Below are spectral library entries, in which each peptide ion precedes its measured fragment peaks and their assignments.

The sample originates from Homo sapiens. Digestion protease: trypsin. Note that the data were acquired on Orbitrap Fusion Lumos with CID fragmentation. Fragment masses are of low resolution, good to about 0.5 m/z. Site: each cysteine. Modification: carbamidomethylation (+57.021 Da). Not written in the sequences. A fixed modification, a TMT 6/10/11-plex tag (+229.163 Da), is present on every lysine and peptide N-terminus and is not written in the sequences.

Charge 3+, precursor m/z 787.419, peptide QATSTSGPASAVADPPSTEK
357.2	2	?
376.3	5	y(1)
395.8	4	y(5)++
429.3	2	b(2)
435.3	2	?
444.3	100	y(6)++
501.7	5	y(7)++
505.4	9	y(2)
515.8	6	?
530.4	5	b(3)
537.4	2	y(8)++
550.3	5	b(10)-H2O++
554.3	2	?
559.3	7	b(10)++
571.8	3	?
576.9	4	?
585.9	54	b(11)-H2O++
586.9	6	?
594.9	20	b(11)++
606.4	5	y(3)
612.3	2	?
617.4	4	b(4)
626.5	3	?
635.4	8	b(12)-H2O++
641.3	2	?
643.4	4	?
644.4	76	b(12)++
665.9	2	y(11)++
669.3	4	?
671.0	9	b(13)-H2O++
679.9	65	b(13)++
693.4	5	y(4)
715.2	2	?
718.4	7	b(5)
719.4	4	b(5) iso1
728.4	12	b(14)-H2O++
737.4	14	b(14)++
755.4	3	?
756.4	3	?
769.4	3	?
775.5	4	?
790.4	2	y(5)
805.5	7	b(6)
859.5	4	?
862.5	5	b(7)
886.7	4	?
887.5	88	y(6)
888.4	9	y(6) iso1
919.5	4	b(18)-H2O++
944.5	2	?
984.5	2	?
1001.6	2	?
1002.5	53	y(7)
1003.5	5	y(7) iso1
1030.5	7	b(9)
1073.6	26	y(8)
1074.6	2	y(8) iso1
1117.6	6	b(10)
1172.6	8	y(9)
1188.6	6	b(11)
1287.7	3	b(12)
1358.7	5	b(13)
1473.8	47	b(14)
1474.7	7	b(14) iso1
Match probability: 99%